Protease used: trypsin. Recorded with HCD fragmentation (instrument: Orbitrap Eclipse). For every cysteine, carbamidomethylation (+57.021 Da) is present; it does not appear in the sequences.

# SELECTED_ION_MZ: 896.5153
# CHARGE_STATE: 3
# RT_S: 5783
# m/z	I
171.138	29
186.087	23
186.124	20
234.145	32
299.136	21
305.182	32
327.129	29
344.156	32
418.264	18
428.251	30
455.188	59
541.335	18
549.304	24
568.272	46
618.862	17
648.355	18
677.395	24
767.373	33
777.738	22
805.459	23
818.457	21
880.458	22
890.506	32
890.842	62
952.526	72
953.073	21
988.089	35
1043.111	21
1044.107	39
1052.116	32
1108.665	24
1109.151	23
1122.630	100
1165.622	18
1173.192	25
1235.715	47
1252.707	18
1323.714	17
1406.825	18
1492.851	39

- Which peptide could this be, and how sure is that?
  QGSAQIQALGKLSGILGIFQKMIASK
Match confidence: 99%

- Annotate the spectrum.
  186.087 b2, 186.124 internal-GK, 234.145 y2, 305.182 y3, 327.129 b4-NH3, 344.156 b4, 418.264 y4, 455.188 b5-NH3, 549.304 y5, 568.272 b6-NH3, 677.395 y6, 767.373 b8-NH3, 805.459 y7, 880.458 b9-NH3, 890.506 precursor-H2O(3+), 890.842 precursor-NH3(3+), 952.526 y8, 988.089 y19(2+), 1043.111 y20-H2O(2+), 1052.116 y20(2+), 1108.665 y21(2+), 1122.630 y10, 1235.715 y11, 1492.851 y14

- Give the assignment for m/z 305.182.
  The peak at m/z 305.182 is assigned to y3, which represents the last 3 residues (ASK), charge 1+.

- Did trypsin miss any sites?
  2: after K11 and K21.